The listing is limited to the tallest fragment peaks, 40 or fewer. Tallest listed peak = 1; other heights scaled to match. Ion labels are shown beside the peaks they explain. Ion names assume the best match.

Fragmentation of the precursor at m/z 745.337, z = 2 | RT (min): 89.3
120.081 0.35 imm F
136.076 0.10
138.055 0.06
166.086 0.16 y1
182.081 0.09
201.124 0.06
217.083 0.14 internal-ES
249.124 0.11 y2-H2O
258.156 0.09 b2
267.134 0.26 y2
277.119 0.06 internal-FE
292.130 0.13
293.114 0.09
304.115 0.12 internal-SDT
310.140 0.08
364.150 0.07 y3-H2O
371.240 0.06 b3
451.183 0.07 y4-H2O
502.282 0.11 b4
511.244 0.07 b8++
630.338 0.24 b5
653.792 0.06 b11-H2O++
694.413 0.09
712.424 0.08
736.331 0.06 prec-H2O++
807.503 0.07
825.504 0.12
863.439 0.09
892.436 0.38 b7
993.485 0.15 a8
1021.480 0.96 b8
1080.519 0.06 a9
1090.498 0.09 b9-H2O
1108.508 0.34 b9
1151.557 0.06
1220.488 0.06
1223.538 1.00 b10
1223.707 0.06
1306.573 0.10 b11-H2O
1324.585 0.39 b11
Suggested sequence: TRIMQDFESDTF [0.99]
Molecular formula: C64H96N16O23S
Theoretical neutral mass: 1488.6555 Da
Backbone bonds with an ion: 9 of 11
Order taken from the database: T1-R2, D6-F7

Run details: The biological material was derived from Homo sapiens. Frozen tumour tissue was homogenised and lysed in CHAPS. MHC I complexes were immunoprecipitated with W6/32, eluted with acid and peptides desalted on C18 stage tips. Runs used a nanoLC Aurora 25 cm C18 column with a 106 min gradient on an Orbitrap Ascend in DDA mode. The sample: material: primary tumor tissue (colon); clinical group: colorectal adenocarcinoma; extract: HLA class I peptides (W6/32 immunoprecipitation). The experiment did not involve protease digestion of the sample. These spectra were measured on Orbitrap Ascend.